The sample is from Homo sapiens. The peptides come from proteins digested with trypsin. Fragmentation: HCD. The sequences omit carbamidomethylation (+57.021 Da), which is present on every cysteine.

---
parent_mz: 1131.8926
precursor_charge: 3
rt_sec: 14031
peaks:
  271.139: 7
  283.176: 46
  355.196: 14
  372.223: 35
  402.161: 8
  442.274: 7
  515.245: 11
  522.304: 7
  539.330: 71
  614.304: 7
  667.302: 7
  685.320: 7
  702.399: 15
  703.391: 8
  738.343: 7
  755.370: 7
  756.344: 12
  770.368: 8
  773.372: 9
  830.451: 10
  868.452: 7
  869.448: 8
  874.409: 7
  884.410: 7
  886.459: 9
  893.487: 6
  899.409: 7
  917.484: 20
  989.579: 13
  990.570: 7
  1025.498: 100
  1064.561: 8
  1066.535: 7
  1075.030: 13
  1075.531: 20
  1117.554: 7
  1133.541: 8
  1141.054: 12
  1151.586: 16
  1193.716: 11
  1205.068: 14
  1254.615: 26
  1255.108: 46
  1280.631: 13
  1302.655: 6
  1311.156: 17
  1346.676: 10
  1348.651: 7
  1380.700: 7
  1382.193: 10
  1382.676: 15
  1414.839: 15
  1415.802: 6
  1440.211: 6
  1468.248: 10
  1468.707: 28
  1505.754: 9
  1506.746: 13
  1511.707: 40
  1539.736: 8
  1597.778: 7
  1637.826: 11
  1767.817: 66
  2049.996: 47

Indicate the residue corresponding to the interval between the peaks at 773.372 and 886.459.
The two peaks differ by 113.087; this matches leucine or isoleucine (L/I), residue mass 113.084.

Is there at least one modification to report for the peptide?
Yes. To report: carbamylation on the N-terminus.

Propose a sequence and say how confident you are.
(carb)-SLKSGDAAIVEMVPGKPMCVESFSQYPPLGR
Conf.: 0.98

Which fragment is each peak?
y18(2+): 1025.498
y5: 539.330
y15: 1767.817
y18: 2049.996
y22(2+) 13C: 1255.108
PGK internal: 283.176
y28(2+): 1511.707
b3: 372.223
y22(2+): 1254.615
y19(2+) 13C: 1075.531
y8: 917.484
y23(2+): 1311.156
y10: 1151.586
y6: 702.399
b3-NH3: 355.196
y21(2+): 1205.068
y11: 1280.631
y19(2+): 1075.030
b8-NH3: 756.344
y24(2+): 1346.676
y25(2+): 1382.193
y7: 830.451
b8: 773.372
b9: 886.459
b9-NH3: 869.448
y9: 1064.561
y13(2+): 770.368
y13: 1539.736
y4: 442.274
y15(2+): 884.410
b8-H2O: 755.370
b7-NH3: 685.320
y19-NH3(2+): 1066.535
b9-H2O: 868.452
y5-NH3: 522.304
b12-H2O(2+): 614.304
y23-NH3(2+): 1302.655

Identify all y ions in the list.
y4, y5, y6, y7, y8, y9, y10, y11, y13, y15, y18, y19, y21, y22, y23, y24, y25 and y28.

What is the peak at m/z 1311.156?
Ion: y23(2+). m/z: 1311.156. Corresponds to the last 23 residues (IVEMVPGKPMCVESFSQYPPLGR), charge 2+.